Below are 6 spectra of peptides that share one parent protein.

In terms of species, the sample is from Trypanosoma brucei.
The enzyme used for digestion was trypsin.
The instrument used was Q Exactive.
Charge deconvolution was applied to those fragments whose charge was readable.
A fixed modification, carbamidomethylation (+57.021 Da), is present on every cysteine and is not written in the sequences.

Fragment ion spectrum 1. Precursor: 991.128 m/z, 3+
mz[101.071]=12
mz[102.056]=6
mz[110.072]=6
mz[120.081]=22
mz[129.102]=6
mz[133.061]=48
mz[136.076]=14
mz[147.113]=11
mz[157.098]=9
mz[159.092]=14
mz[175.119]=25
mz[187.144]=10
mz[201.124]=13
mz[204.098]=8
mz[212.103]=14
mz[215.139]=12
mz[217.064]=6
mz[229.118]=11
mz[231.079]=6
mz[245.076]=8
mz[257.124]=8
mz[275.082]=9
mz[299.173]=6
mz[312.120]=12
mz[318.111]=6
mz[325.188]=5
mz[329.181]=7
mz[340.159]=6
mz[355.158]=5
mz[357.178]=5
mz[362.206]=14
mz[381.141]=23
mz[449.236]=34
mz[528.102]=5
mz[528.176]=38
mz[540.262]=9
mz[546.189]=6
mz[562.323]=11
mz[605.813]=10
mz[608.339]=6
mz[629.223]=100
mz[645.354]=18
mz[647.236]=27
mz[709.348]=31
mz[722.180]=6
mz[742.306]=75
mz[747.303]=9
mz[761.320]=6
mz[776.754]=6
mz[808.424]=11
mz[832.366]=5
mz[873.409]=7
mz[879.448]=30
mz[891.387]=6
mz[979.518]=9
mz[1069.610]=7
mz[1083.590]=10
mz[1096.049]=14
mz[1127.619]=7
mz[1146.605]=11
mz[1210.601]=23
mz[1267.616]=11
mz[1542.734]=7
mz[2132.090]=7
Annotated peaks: y1 +K at 147.113, y3 +SQ at 362.206, y4 +S at 449.236, y5 +L at 562.323, y6 +M[Oxidation] at 709.348, y7 +V at 808.424, y8 +A at 879.448, y11 +PSF at 1210.601, y11^2+ at 605.813, b3 +[Gln->pyro-Glu]-QEA at 312.120, b5 +SM[Oxidation] at 546.189, b6 +T at 647.236, b8 +IL at 873.409, y1-H2O at 129.102, y6-CH4SO at 645.354, b4-H2O at 381.141, b5-H2O at 528.176, b6-H2O at 629.223, b7-H2O at 742.306, int. TI-CO at 187.144, int. VT at 201.124, int. TI at 215.139, int. LD at 229.118, int. DE at 245.076, int. NC at 275.082, int. TLN at 329.181, imm Q at 101.071, imm E at 102.056, imm F at 120.081
Best candidate: [Gln->pyro-Glu]-QEASM[Oxidation]TILDEVTLNCGPSFAVM[Oxidation]LSSQK (99%)

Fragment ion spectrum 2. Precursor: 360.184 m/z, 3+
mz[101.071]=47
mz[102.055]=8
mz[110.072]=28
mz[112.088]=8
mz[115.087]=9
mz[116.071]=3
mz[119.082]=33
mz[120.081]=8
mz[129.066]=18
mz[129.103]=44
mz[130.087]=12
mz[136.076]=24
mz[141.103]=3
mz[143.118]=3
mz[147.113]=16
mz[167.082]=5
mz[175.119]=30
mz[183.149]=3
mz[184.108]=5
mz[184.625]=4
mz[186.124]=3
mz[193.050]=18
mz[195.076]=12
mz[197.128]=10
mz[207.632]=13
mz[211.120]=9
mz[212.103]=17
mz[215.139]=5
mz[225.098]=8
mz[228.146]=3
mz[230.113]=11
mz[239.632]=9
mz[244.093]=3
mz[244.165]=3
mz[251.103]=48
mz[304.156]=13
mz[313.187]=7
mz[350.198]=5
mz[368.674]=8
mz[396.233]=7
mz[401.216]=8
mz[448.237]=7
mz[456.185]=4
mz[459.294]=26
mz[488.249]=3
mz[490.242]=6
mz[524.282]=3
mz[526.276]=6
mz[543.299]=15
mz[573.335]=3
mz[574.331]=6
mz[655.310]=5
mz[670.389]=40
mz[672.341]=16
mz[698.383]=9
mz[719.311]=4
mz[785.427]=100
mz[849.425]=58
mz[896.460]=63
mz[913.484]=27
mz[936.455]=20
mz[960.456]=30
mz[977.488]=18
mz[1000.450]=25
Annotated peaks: y1 +R at 175.119, y3^2+ +M[Oxidation]R at 239.632, y4^2+ +E at 304.156, y5^2+ +E at 368.674, y6 +L at 849.425, y7 +Q at 977.488, b2 +TQ at 230.113, y3-CH4SO^2+ at 207.632, y4-CH4SO at 543.299, y5-CH4SO at 672.341, y5-NH3 at 719.311, y6-CH4SO at 785.427, y7-CH4SO at 913.484, y7-NH3 at 960.456, b2-H2O at 212.103, imm Q at 101.071, imm E at 102.055, imm R-NH3 at 112.088
Best candidate: TQLEEM[Oxidation]RR (98%)

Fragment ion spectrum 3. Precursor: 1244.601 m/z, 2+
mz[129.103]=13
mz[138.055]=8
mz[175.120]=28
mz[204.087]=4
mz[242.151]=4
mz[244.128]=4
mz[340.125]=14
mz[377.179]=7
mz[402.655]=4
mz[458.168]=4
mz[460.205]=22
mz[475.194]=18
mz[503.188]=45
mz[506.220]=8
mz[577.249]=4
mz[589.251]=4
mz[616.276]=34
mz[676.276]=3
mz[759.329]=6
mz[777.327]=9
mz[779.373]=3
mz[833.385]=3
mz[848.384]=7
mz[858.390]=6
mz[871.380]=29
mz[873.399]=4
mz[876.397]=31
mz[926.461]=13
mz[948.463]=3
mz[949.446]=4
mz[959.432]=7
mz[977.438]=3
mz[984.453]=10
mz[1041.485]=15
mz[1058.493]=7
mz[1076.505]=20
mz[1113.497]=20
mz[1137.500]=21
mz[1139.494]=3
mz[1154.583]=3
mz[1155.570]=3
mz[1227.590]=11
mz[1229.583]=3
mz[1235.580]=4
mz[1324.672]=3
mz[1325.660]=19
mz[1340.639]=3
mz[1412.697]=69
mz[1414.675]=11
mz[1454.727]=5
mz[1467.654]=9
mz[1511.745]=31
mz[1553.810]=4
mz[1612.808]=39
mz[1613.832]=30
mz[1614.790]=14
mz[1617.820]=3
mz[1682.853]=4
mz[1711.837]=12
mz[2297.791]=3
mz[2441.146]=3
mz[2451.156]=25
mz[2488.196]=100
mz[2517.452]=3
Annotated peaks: y1 +R at 175.120, y6 at 871.380, y7 +I at 984.453, y8 +E at 1113.497, y10 +VL at 1325.660, y11 +S at 1412.697, y12 +V at 1511.745, y13 +T at 1612.808, b2 +KD at 244.128, b4 +TD at 460.205, b5 +E at 589.251, b6 +S at 676.276, b7 +T at 777.327, b8 +V at 876.397, b9 +T at 977.438, b10 +V at 1076.505, b15 at 1617.820, b7-H2O at 759.329, b8-H2O at 858.390, b9-H2O at 959.432, b10-H2O at 1058.493, a9 at 949.446, precursor-H2O^2+ at 1235.580, precursor at 2488.196
Best candidate: KDTDESTVTVSVLEIYCEMIR (99%)

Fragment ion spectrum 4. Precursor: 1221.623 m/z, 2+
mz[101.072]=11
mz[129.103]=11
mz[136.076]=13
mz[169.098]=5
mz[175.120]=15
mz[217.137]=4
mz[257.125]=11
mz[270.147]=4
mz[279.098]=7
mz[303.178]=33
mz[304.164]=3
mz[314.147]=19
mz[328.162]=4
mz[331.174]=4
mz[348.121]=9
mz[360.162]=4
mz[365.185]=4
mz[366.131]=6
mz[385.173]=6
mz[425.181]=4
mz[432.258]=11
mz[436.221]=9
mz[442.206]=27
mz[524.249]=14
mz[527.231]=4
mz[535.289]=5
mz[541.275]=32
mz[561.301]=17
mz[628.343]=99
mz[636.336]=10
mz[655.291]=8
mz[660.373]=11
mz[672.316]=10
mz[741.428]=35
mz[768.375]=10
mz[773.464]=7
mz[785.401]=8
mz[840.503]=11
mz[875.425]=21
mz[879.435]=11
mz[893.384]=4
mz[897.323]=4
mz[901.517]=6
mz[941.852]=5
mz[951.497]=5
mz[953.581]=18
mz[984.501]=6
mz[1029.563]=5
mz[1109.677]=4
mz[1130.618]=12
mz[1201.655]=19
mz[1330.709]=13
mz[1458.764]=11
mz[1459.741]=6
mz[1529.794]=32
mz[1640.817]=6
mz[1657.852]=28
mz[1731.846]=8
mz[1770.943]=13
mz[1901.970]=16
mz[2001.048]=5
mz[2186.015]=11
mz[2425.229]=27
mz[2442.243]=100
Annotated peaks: y1 +R at 175.120, y2 +E at 304.164, y3 +K at 432.258, y4 +E at 561.301, y5 +V at 660.373, y6 +L at 773.464, y7 +Q at 901.517, y8 +Q at 1029.563, y9 +T at 1130.618, y10 +A at 1201.655, y11 +E at 1330.709, y12 +Q at 1458.764, y13 +A at 1529.794, y14 +Q at 1657.852, y15 +L at 1770.943, y16 +M at 1901.970, y16^2+ at 951.497, y17 +V at 2001.048, b3 +NAQ at 314.147, b4 +Q at 442.206, b5 +V at 541.275, b6 +M at 672.316, b7 +L at 785.401, b9 +QA at 984.501, y14-NH3 at 1640.817, b4-NH3 at 425.181, b5-NH3 at 524.249, b6-NH3 at 655.291, b7-NH3 at 768.375, precursor at 2442.243, int. QQ at 257.125, int. AQQ at 328.162, imm Q at 101.072
Best candidate: NAQQVMLQAQEATQQLVEKER (99%)

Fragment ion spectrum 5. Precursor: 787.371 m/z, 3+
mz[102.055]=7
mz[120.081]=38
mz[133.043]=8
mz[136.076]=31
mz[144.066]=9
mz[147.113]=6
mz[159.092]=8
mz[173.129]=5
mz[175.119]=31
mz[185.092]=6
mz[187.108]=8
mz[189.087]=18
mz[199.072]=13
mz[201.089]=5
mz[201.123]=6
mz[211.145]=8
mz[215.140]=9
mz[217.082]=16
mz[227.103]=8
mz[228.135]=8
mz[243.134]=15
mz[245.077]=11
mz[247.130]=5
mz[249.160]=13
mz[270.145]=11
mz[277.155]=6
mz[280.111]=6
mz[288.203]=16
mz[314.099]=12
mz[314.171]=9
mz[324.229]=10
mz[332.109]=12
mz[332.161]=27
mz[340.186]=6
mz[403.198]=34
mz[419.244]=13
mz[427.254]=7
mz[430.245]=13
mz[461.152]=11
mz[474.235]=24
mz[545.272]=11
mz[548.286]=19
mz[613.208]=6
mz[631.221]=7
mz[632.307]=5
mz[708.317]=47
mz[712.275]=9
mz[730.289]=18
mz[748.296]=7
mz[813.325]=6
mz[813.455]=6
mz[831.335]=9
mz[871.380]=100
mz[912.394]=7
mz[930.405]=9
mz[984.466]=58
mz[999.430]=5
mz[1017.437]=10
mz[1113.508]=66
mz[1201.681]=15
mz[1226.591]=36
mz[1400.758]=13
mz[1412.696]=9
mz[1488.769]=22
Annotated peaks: y1 +R at 175.119, y2 +I at 288.203, y3 +M at 419.244, y4 +E at 548.286, y5 +C at 708.317, y6 +Y at 871.380, y7 +I at 984.466, y8 +E at 1113.508, y9 +L at 1226.591, y11 +SV at 1412.696, b2 +DT at 217.082, b3 +D at 332.109, b4 +E at 461.152, b7 +STV at 748.296, b2-H2O at 199.072, b3-H2O at 314.099, b6-H2O at 631.221, b7-H2O at 730.289, b8-H2O at 831.335, b9-H2O at 930.405, b10-H2O at 1017.437, a2 at 189.087, int. TV-CO at 173.129, int. VS at 187.108, int. TV at 201.123, int. LE-CO at 215.140, int. LE at 243.134, int. DE at 245.077, int. IY-CO at 249.160, int. IY at 277.155, imm E at 102.055, imm C(cam) at 133.043, imm Y at 136.076
Best candidate: DTDESTVTVSVLEIYCEMIR (99%)

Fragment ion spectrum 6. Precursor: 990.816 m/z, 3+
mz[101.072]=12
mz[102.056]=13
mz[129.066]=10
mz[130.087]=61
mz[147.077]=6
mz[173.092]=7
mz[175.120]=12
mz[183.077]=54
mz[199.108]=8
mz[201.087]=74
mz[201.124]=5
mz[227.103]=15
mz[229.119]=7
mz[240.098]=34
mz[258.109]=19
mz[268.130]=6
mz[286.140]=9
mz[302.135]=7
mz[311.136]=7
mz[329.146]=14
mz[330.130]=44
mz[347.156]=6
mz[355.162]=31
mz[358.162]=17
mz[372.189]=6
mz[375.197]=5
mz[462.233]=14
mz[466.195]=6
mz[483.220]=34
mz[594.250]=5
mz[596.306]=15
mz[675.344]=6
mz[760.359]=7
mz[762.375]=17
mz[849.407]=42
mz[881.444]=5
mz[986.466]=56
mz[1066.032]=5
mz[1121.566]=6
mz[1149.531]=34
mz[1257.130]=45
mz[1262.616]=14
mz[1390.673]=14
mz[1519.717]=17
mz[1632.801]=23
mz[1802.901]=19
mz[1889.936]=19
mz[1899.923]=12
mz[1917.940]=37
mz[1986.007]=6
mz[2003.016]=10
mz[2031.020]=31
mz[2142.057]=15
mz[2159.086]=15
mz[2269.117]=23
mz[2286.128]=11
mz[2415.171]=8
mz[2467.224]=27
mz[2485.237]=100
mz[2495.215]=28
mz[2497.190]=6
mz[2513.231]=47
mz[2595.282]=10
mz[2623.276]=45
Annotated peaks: y1 +R at 175.120, y3 +AE at 375.197, y4 +S at 462.233, y6 +NV at 675.344, y7 +S at 762.375, y8 +S at 849.407, y9 +H at 986.466, y10 +Y at 1149.531, y11 +L at 1262.616, y12 +Q at 1390.673, y13 +E at 1519.717, y13^2+ at 760.359, y14 +L at 1632.801, y16 +GL at 1802.901, y17 +S at 1889.936, y18 +I at 2003.016, y22 at 2485.237, b2 +[Acetyl]-SV at 229.119, b3 +E at 358.162, y18-NH3 at 1986.007, y20-NH3^2+ at 1121.566, y22-H2O at 2467.224, y23-H2O at 2595.282, a1 at 102.056, a2 at 201.124, int. EQP at 355.162, int. NVSA at 372.189, int. QPEQ at 483.220, int. PEQQI at 596.306, imm Q at 101.072
Best candidate: [Acetyl]-SVEQPEQQISGLLEQLYHSSNVSAER (99%)

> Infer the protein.
Kinesin-like protein (Tb10.61.1750, Q388B7).

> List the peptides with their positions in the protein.
SVEQPEQQISGLLEQLYHSSNVSAER (2-27), QEASMTILDEVTLNCGPSFAVMLSSQK (61-87), NAQQVMLQAQEATQQLVEKER (295-315), TQLEEMRR (323-330), KDTDESTVTVSVLEIYCEMIR (605-625), DTDESTVTVSVLEIYCEMIR (606-625).

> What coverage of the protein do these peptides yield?
13% (103 of 820 residues).